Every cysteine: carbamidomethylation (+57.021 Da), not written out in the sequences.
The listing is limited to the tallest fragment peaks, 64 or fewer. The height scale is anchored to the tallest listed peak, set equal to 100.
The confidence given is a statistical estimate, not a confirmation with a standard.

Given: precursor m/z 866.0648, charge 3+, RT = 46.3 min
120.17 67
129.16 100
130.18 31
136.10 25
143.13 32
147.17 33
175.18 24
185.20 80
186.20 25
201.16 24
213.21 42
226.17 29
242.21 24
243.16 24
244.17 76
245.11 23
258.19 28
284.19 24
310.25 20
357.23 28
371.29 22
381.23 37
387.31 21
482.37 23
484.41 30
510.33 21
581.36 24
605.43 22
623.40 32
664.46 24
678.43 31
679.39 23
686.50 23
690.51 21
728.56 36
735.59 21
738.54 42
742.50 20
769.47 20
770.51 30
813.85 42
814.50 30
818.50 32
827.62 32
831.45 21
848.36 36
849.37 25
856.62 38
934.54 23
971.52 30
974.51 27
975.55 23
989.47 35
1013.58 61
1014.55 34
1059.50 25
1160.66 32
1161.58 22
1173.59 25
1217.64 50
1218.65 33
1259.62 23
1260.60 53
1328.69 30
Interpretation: KIEISDSSEM(ox)NEGFFQDELHPK 99%
Modifications: oxidation on M10; Formula: C112H170N28O41S; Precursor error: -2.8 ppm; Explained intensity: 42%; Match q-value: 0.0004; Taxon: Exaiptasia diaphana; Order not shown by the fragments: K1-I2, S5-D6, S8-E9, M10-E12, F15-Q16, E18-L19
What each peak is: 147.17 y1, 244.17 y2, 381.23 y3, 623.40 y5, 738.54 y6, 1013.58 y8, 1160.66 y9, 1217.64 y10, 242.21 b2, 371.29 b3, 484.41 b4, 686.50 b6, 387.31 b7^2+, 989.47 b9, 690.51 b12^2+, 129.16 y1-H2O, 226.17 y2-H2O, 605.43 y5-H2O, 971.52 b9-H2O, 120.17 immonium F, 1014.55 y8 M+1, 1161.58 y9 M+1, 1218.65 y10 M+1

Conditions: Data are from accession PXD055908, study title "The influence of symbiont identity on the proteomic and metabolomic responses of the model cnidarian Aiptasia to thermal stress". This sample is of Exaiptasia diaphana origin. The proteins had been digested by trypsin. Fragment spectra were generated by HCD and measured on Orbitrap Fusion Lumos. Fragment m/z values are accurate only to about 0.5.